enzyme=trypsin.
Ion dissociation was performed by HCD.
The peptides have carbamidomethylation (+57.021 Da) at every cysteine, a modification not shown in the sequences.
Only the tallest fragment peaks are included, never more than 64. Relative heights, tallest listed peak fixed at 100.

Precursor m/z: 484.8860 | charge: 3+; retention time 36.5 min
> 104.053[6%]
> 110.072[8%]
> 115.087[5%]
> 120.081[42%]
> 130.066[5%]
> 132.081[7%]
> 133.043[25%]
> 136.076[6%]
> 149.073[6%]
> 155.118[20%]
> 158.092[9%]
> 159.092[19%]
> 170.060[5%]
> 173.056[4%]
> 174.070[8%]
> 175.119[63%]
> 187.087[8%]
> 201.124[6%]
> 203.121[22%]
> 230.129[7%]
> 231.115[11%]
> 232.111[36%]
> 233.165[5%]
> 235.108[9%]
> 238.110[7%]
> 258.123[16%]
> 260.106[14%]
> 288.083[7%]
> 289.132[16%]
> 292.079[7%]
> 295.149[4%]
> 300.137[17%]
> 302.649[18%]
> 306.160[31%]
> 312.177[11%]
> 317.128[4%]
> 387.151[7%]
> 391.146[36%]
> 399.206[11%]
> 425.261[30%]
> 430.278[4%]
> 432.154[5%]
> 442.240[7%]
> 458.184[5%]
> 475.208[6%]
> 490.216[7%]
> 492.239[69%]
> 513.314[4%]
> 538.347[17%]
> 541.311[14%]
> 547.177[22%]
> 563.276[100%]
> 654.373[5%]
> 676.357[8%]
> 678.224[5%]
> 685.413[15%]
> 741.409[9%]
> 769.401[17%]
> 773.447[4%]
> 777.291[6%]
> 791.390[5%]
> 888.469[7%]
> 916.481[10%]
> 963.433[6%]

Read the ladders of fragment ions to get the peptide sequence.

The precursor is at m/z 484.8860, its charge is 3+, and its neutral mass is 1451.636 Da.

y series, C-terminal residue first, counted from water plus a proton (19.018):
y1 175.119: +156.101 = R
y2 306.160: +131.041 = M
y3 492.239: +186.079 = W
y4 563.276: +71.037 = A
y5 676.357: +113.081 = L/I
y6 791.390: +115.033 = D
y8 963.433: +172.043 = possibly D + G
MH+ minus the last y ion: 489.21 = a stretch of undetermined residues

b ladder, starting at 1.007 for a proton, read from the N-terminus:
b2 231.115: +230.108 = possibly E + T, or M + V
b3 391.146: +160.031 = C(+57.02)
b4 490.216: +99.070 = V
b 777.291: +287.075 = a stretch of undetermined residues

Partial sequence: (230.108 Da)CV(172.043 Da)DLAWMR. Mass does not tell L from I, so L stands for either.

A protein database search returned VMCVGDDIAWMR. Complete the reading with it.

230.108 Da is VM, whose residues add up to 230.109.
172.043 Da is GD, whose residues add up to 172.048.
Whole peptide: calculated 1451.636 Da, measured 1451.636.

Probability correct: 0.99
Assignments: [(563.276, "y4"), (492.239, "y3"), (175.119, "y1"), (391.146, "b3"), (232.111, "int CV-CO"), (306.160, "y2"), (133.043, "imm(C(cam))"), (203.121, "a2"), (159.092, "imm(W)"), (289.132, "y2-NH3"), (258.123, "int AW"), (260.106, "int CV"), (231.115, "b2"), (158.092, "y1-NH3"), (676.357, "y5"), (387.151, "int VGDD"), (288.083, "int GDD"), (238.110, "y3-NH3^2"), (292.079, "int MC"), (490.216, "b4"), (230.129, "int AW-CO"), (475.208, "y3-NH3"), (104.053, "imm(M)"), (777.291, "b7"), (963.433, "y8"), (432.154, "int CVGD"), (791.390, "y6"), (317.128, "int CVG")]
Likely interfering peptide: DGIRVPMFILHR [z=3] - b2 173.056, y2 312.177, y3 425.261, b4 442.240, y4 538.347, b5 541.311, y5 685.413, b7 769.401